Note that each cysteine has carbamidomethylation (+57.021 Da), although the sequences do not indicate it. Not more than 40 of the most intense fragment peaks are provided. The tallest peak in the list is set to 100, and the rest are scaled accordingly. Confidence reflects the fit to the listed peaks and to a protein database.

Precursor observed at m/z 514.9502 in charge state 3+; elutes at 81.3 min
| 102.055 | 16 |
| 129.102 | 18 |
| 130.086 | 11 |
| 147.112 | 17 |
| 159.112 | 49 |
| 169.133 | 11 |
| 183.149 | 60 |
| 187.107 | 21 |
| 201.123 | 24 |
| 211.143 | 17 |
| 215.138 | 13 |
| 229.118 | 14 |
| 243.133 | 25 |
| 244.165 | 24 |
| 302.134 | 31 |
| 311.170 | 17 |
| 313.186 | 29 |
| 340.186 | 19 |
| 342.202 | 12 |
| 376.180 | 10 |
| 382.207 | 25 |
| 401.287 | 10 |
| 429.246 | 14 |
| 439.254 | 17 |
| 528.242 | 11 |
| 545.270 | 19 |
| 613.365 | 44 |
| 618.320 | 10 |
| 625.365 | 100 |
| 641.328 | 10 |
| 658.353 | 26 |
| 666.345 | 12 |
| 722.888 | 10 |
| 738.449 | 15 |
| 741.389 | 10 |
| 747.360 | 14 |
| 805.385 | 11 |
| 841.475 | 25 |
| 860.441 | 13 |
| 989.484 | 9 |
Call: LGPNYLM[+15.9949]LPVNAPK - 98%
Modifications: oxidation on M7
Calculated mass: 1541.8276 Da
Share of listed intensity explained: 42%
Bond coverage: 8 of 13
Residues the ladder does not order: L1-N4, P9-V10, N11-A12
Interpreted peaks:
129.10	y1-H2O
130.09	y1-NH3
147.11	y1
244.17	y2
311.17	internal-PVN
313.19	y6++
382.21	b4
429.25	y4
528.24	b5-NH3
545.27	b5
625.37	y6
641.33	b6-NH3
658.35	b6
738.45	y7
741.39	b7-CH4SO
805.39	b7
Likely co-fragmented peptide: SVDIPDILR [z=2] - b2 187.11, b3 302.13, y3 401.29, y5 613.37, y7 841.48

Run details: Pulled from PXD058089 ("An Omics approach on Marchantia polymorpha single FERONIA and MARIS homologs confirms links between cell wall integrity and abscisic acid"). In terms of species, the sample is from Marchantia polymorpha. The sample: run type: fraction series; material: thallus with rhizoids; pooled conditions: Tak-1, Tak-2, Mpfer-1, Mpmri-1; extract: strong cation exchange fractionation; fraction: SCX fraction 7. Digestion of the proteins employed trypsin. The instrument in this experiment was Q Exactive Plus; ions were fragmented by HCD.